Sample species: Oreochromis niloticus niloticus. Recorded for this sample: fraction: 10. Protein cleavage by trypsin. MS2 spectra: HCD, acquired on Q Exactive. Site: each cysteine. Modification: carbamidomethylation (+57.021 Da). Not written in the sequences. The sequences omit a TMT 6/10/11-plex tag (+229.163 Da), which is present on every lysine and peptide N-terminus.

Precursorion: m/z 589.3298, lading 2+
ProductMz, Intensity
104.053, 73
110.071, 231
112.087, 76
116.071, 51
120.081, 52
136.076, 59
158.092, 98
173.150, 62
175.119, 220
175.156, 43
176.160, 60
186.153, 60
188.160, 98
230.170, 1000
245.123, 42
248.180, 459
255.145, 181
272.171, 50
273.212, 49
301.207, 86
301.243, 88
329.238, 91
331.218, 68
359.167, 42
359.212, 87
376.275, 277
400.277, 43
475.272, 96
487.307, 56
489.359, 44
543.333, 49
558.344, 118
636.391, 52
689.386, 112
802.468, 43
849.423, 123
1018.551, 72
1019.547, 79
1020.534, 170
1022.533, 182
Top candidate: VASAMLNSR - 99%
Mods: only the fixed ones | Formula: C46[13C]4H89N14[15N]O15S | Calculated mass: 1176.6488 Da | Precursor error: -3.2 ppm | Share of listed intensity explained: 45% | Organism: Oreochromis niloticus | Measured neutral mass: 1176.645 Da | Order not shown by the fragments: N7-S8
Assignments: 175.119 y1, 849.423 y8, 329.238 b1, 400.277 b2, 487.307 b3, 558.344 b4, 689.386 b5, 802.468 b6, 158.092 y1-NH3, 245.123 y2-NH3, 359.167 y3-NH3, 301.243 a1, 104.053 imm(M), 112.087 imm(R-NH3), 230.170 intact tag